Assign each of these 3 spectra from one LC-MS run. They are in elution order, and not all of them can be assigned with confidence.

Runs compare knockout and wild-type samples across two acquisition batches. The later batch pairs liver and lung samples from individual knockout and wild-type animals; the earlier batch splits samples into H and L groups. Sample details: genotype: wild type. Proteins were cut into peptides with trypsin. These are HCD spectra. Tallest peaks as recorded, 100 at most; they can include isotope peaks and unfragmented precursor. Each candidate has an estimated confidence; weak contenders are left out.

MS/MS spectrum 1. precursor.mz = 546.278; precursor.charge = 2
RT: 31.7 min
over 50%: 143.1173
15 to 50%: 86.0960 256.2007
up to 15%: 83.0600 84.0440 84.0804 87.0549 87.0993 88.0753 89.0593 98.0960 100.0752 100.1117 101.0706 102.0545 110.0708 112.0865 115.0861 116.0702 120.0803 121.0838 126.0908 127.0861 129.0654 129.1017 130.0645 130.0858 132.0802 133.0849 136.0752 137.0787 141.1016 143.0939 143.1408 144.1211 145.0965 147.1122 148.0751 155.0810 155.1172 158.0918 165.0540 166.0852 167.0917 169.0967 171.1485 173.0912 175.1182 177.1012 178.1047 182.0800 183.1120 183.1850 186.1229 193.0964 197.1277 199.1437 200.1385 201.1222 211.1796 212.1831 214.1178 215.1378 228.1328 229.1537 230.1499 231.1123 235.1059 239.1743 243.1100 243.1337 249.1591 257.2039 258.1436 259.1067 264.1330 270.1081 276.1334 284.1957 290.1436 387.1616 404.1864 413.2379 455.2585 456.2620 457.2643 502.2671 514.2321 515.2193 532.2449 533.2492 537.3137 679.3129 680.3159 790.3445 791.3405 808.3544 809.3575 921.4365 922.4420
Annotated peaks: 175.1182 = y1 +R, 290.1436 = y2 +D, 404.1864 = y3 +N, 532.2449 = y4 +Q, 679.3129 = y5 +F, 808.3544 = y6 +E, 921.4365 = y7 +L, 284.1957 = b2 +[Carbamidomethyl]-LL, 413.2379 = b3 +E, 158.0918 = y1-NH3, 387.1616 = y3-NH3, 514.2321 = y4-H2O, 515.2193 = y4-NH3, 790.3445 = y6-H2O, 143.1173 = a1, 256.2007 = a2, 215.1378 = int LE-CO, 243.1100 = int QN, 243.1337 = int LE, 276.1334 = int FQ, 84.0440 = E-H2O immonium, 86.0960 = L/I immonium, 87.0549 = N immonium, 101.0706 = Q immonium, 102.0545 = E immonium, 112.0865 = R-NH3 immonium, 120.0803 = F immonium, 87.0993 = L/I immonium iso1, 121.0838 = F immonium iso1, 144.1211 = a1 iso1, 257.2039 = a2 iso1, 533.2492 = y4 iso1, 680.3159 = y5 iso1, 809.3575 = y6 iso1, 922.4420 = y7 iso1
Top candidate: [Carbamidomethyl]-LLEFQNDR
Confidence: probable, 90%
Other possibilities: nothing close

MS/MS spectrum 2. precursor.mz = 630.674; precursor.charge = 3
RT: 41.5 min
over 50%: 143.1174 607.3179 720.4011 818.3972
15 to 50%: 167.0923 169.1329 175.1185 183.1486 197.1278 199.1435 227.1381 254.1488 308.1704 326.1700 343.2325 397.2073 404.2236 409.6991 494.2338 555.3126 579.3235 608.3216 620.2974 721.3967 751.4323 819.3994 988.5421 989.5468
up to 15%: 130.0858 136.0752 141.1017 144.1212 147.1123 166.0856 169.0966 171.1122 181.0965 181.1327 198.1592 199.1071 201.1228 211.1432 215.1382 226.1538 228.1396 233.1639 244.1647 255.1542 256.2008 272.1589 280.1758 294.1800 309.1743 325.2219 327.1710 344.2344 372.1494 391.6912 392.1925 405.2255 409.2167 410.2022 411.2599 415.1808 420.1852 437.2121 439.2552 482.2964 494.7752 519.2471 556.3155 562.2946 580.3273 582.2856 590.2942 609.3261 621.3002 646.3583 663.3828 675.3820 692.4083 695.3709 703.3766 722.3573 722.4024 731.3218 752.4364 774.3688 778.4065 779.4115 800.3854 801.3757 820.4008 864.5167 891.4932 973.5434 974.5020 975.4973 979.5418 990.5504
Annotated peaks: 175.1185 = y1 +R, 404.2236 = y3 +TQ, 519.2471 = y4 +D, 620.2974 = y5 +T, 818.3972 = y7 +PT, 409.6991 = y7²⁺, 308.1704 = b2 +[Carbamidomethyl]-HL, 437.2121 = b3 +E, 494.2338 = b4 +G, 607.3179 = b5 +L, 720.4011 = b6 +L, 973.5434 = b9 +PVG, 800.3854 = y7-H2O, 801.3757 = y7-NH3, 167.0923 = a1, 280.1758 = a2, 409.2167 = a3, 579.3235 = a5, 692.4083 = a6, 254.1488 = int PVG, 415.1808 = int PTTD, 255.1542 = int PVG iso1, 309.1743 = b2 iso1, 405.2255 = y3 iso1, 410.2022 = y7²⁺ iso1, 580.3273 = a5 iso1, 608.3216 = b5 iso1, 609.3261 = b5 iso2, 621.3002 = y5 iso1, 819.3994 = y7 iso1, 820.4008 = y7 iso2
Top candidate: [Carbamidomethyl]-HLEGLLPVGVPTTDTQR
Confidence: uncertain, 55%
Other possibilities: H[Carbamidomethyl]LEGLLPVGVPTTDTQR (outside chance, 15%); other (outside chance, 30%)
The site of the modification is ambiguous.

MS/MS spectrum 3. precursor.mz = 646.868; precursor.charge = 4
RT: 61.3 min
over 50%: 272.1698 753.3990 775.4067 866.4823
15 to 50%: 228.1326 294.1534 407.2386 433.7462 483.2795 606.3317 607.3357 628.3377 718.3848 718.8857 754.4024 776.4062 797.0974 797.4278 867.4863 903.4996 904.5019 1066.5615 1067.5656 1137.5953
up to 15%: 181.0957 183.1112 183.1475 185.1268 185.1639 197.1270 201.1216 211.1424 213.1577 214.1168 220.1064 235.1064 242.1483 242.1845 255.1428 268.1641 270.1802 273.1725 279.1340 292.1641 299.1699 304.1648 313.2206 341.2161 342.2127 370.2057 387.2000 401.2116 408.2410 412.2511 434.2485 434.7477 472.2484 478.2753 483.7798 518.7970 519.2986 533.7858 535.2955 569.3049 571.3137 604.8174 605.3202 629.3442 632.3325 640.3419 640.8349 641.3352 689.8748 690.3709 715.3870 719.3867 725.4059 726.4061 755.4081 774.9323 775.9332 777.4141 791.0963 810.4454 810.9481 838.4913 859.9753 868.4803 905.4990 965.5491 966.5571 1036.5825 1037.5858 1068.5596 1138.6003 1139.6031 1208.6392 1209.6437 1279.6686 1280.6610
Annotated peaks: 272.1698 = y2 +PR, 401.2116 = y3 +E, 472.2484 = y4 +A, 571.3137 = y5 +V, 628.3377 = y6 +G, 775.4067 = y7 +F, 903.4996 = y8 +K, 1066.5615 = y9 +Y, 533.7858 = y9²⁺, 1137.5953 = y10 +A, 569.3049 = y10²⁺, 1208.6392 = y11 +A, 604.8174 = y11²⁺, 1279.6686 = y12 +A, 640.3419 = y12²⁺, 689.8748 = y13²⁺ +V, 718.3848 = y14²⁺ +G, 774.9323 = y15²⁺ +L, 810.4454 = y16²⁺ +A, 859.9753 = y17²⁺ +V, 294.1534 = b2 +[Carbamidomethyl]-VH, 407.2386 = b3 +I, 478.2753 = b4 +A, 535.2955 = b5 +G, 606.3317 = b6 +A, 753.3990 = b7 +F, 866.4823 = b8 +I, 433.7462 = b8²⁺, 965.5491 = b9 +V, 483.2795 = b9²⁺, 1036.5825 = b10 +A, 518.7970 = b10²⁺, 255.1428 = y2-NH3, 725.4059 = a7, 838.4913 = a8, 185.1268 = int IA, 185.1639 = int IV-CO, 213.1577 = int IV, 214.1168 = int AAA, 228.1326 = int GVA, 235.1064 = int AY, 242.1483 = int IAG, 270.1802 = int LGV, 292.1641 = int YK, 299.1699 = int GVAA, 304.1648 = int FGV, 341.2161 = int VALG, 273.1725 = y2 iso1, 408.2410 = b3 iso1, 434.2485 = b8²⁺ iso1, 434.7477 = b8²⁺ iso2, 483.7798 = b9²⁺ iso1, 519.2986 = b10²⁺ iso1, 605.3202 = y11²⁺ iso1, 607.3357 = b6 iso1, 629.3442 = y6 iso1, 690.3709 = y13²⁺ iso1, 718.8857 = y14²⁺ iso1, 719.3867 = y14²⁺ iso2, 726.4061 = a7 iso1, 754.4024 = b7 iso1, 755.4081 = b7 iso2, 776.4062 = y7 iso1, 777.4141 = y7 iso2, 810.9481 = y16²⁺ iso1, 867.4863 = b8 iso1, 904.5019 = y8 iso1, 905.4990 = y8 iso2, 966.5571 = b9 iso1, 1037.5858 = b10 iso1, 1067.5656 = y9 iso1, 1068.5596 = y9 iso2, 1138.6003 = y10 iso1, 1139.6031 = y10 iso2, 1209.6437 = y11 iso1, 1280.6610 = y12 iso1
Top candidate: [Carbamidomethyl]-VHIAGAFIVALGVAAAYKFGVAEPR
Confidence: uncertain, 55%
Other possibilities: VH[Carbamidomethyl]IAGAFIVALGVAAAYKFGVAEPR (outside chance, 20%); other (outside chance, 25%)
The site of the modification is ambiguous.